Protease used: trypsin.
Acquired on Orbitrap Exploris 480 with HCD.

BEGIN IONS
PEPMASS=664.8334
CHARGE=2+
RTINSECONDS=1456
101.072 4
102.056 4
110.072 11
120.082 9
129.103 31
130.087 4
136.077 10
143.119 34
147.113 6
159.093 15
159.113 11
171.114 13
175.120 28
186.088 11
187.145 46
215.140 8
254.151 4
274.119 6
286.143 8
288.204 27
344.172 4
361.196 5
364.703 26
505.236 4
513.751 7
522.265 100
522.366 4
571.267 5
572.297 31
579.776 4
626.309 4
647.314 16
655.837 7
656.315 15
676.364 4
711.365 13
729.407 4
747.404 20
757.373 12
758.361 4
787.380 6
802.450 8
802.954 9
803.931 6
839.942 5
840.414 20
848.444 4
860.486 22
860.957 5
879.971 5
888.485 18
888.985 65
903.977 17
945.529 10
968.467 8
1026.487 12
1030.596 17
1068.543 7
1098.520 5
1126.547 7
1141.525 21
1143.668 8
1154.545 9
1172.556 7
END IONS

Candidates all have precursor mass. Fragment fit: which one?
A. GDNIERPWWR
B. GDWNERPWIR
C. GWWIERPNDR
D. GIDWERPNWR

Final answer: D, GIDWERPNWR. The number of matched b and y ions is 4 for A, 3 for B, 2 for C and 11 for D.

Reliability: firm, 99%
Matched peaks: 522.265 (y7 2+), 143.119 (a2), 572.297 (y4), 175.120 (y1), 364.703 (y5 2+), 1141.525 (y8-NH3), 840.414 (y6-NH3), 656.315 (precursor-NH3 2+), 159.093 (Imm-W), 711.365 (y5-NH3), 171.114 (b2), 757.373 (b6), 1026.487 (y7-NH3), 1154.545 (b9), 286.143 (b3), 968.467 (b8), 1126.547 (a9), 513.751 (y7-NH3 2+), 571.267 (y8-NH3 2+), 361.196 (y2), 579.776 (y8 2+), 102.056 (Imm-E), 344.172 (y2-NH3)